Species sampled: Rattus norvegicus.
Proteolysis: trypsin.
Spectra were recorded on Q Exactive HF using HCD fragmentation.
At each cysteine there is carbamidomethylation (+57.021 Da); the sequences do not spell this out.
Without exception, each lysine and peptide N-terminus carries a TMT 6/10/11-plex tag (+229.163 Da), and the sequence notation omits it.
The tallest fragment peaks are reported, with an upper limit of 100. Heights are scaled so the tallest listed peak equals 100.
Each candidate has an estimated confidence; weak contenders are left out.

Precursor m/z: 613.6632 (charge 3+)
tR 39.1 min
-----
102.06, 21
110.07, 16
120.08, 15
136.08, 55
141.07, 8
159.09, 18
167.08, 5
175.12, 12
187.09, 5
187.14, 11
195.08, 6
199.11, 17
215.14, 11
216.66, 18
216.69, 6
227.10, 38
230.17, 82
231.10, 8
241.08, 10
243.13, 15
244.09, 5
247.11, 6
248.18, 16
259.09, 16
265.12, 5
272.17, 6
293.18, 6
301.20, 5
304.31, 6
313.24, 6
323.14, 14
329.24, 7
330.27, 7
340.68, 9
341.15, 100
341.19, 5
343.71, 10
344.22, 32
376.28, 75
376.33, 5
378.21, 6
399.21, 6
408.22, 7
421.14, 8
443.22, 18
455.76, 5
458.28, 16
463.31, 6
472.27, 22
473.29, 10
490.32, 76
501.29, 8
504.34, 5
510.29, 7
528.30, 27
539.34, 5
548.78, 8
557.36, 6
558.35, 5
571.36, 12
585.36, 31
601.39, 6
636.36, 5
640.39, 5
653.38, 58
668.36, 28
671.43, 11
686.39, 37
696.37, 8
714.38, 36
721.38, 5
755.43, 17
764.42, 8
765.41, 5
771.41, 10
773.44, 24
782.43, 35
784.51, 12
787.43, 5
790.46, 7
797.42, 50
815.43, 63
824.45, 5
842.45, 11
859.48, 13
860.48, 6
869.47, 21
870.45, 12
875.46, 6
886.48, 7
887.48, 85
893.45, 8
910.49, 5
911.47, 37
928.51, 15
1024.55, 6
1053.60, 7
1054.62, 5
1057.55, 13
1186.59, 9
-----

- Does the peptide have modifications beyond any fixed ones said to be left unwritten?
  No, none.

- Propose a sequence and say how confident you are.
  NPSWTIEEYNK
Reliability: confident, 99%
Lower-ranked matches: none

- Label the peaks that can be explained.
  E immonium 102.06
Y immonium 136.08
W immonium 159.09
tag ion 230.17
b1+ 344.22
y1+ 376.28
y2-NH3+ 473.29
y2+ 490.32
b3-H2O+ 510.29
b3+ 528.30
y3+ 653.38
b4-H2O+ 696.37
b4+ 714.38
y4-H2O+ 764.42
y4-NH3+ 765.41
y4+ 782.43
a5+ 787.43
b5-H2O+ 797.42
b5+ 815.43
y5-H2O+ 893.45
b6-H2O+ 910.49
y5+ 911.47
b6+ 928.51
y6+ 1024.55
b7+ 1057.55
b8+ 1186.59

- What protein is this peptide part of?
  Membrane integral NOTCH2 associated receptor 2 (Minar2, A0A0G2JZK9), residues 158 to 168 (other genes whose proteins hold it: 1).

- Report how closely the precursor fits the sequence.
  The m/z calculates to 613.6611, so the error is +3.3 ppm.